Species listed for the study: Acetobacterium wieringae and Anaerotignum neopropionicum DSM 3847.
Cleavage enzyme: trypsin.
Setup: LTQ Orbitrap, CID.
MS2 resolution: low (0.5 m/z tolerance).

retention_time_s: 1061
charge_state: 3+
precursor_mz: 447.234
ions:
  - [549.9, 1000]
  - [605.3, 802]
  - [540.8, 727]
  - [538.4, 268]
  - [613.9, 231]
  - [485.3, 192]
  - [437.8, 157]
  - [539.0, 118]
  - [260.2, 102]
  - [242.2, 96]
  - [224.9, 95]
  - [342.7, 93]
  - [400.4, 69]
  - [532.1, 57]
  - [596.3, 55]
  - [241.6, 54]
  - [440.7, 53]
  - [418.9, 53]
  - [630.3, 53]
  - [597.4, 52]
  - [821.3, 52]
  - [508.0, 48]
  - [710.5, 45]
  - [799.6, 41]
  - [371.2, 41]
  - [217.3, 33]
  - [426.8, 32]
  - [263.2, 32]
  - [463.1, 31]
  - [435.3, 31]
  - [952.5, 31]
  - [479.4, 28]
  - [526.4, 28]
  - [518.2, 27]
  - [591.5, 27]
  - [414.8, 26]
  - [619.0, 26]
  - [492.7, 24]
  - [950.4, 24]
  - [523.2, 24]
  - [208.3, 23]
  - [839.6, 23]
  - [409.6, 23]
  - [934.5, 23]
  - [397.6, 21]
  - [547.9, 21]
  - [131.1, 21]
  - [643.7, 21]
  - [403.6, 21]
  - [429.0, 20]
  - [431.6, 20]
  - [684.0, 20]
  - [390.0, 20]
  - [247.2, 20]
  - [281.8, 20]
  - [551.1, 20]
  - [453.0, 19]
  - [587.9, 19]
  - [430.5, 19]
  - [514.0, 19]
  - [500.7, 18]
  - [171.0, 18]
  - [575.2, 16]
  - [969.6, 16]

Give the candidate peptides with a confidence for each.
- IQEGLDSAHEIK, near certain, 99%

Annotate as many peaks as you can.
242.2 b2, 260.2 y2, 342.7 y6^2, 371.2 b3, 400.4 y7^2, 485.3 y9^2, 526.4 y4, 540.8 b10^2, 549.9 y10^2, 605.3 y11-18^2 or y11-17^2, 613.9 y11^2, 969.6 y9

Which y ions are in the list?
y2, y4, y6, y7, y9, y10 and y11.

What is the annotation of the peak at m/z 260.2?
At m/z 260.2 the ion is y2, which denotes the last 2 residues (IK), charge 1+.

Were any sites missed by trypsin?
None.

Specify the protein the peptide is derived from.
Putative ABC transporter ATP-binding protein (CLNEO_23830, A0A136WCH8, Anaerotignum neopropionicum), residues 205 to 216.